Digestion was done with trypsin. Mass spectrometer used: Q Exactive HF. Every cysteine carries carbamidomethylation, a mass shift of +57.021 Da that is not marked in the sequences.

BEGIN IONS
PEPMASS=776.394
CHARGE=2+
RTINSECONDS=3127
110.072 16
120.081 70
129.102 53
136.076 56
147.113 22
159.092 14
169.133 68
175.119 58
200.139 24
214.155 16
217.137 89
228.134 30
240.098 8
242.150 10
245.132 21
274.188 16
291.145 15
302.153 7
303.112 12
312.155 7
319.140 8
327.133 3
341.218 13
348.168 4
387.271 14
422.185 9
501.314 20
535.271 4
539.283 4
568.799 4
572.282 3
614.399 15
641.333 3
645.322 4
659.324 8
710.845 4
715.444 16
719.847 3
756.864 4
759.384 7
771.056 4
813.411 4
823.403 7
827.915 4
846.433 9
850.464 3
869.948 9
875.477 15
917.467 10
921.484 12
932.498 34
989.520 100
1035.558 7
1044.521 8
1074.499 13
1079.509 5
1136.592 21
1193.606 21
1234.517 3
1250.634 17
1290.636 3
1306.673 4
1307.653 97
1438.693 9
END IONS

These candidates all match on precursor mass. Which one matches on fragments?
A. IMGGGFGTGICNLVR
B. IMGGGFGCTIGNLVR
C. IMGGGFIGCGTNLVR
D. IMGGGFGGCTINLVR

Answer: D (IMGGGFGGCTINLVR). A count of matched b and y ions gives 15 for A, 15 for B, 14 for C and 18 for D.

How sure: very strong
Marked peaks:
989.520  y9
1307.653  y13
217.137  a2
120.081  Imm-F
175.119  y1
932.498  y8
228.134  int(IN)
200.139  int(IN-CO)
1136.592  y10
245.132  b2
1193.606  y11
501.314  y4
1250.634  y12
715.444  y6
274.188  y2
875.477  y7
614.399  y5
387.271  y3
341.218  int(INL)
303.112  int(MGGG)
1438.693  y14
319.140  int(GGGF)
302.153  b3
645.322  y13-H2O++
710.845  y14-H2O++
568.799  y10++
719.847  y14++
1290.636  y13-NH3